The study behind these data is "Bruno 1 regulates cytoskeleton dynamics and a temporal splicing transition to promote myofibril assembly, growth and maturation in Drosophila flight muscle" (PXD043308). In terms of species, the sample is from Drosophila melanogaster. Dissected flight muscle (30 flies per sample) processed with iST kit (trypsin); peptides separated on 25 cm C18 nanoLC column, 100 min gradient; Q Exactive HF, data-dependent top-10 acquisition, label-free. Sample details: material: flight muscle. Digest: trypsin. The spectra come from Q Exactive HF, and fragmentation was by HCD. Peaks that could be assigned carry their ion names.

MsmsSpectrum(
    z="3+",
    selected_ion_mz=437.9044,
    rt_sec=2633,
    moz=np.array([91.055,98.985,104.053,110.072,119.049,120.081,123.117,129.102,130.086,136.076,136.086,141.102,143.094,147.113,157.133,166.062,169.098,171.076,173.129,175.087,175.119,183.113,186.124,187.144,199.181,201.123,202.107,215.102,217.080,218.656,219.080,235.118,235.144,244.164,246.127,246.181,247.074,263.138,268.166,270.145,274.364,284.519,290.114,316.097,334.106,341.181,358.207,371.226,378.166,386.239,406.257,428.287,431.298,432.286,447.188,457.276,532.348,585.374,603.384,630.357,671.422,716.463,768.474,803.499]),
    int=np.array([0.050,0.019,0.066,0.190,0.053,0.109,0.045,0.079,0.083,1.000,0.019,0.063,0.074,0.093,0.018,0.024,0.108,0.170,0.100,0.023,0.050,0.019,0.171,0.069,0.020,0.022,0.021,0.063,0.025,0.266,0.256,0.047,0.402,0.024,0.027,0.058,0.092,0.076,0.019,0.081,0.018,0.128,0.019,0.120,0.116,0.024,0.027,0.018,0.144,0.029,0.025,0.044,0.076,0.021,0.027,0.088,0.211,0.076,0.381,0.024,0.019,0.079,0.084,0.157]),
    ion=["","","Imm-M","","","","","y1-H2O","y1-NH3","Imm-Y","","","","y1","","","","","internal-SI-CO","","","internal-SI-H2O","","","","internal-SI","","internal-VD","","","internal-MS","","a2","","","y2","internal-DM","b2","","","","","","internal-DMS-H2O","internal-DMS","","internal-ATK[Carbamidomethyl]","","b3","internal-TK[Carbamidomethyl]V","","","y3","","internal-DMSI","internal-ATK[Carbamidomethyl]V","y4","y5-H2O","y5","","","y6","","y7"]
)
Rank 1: YVDMSIATK[Carbamidomethyl]VK
Est. probability: 0.90
Precursor mass error: +0.7 ppm; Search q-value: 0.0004; Precursor neutral mass: 1310.691 Da; Order not fixed by the main ion series: Y1-V2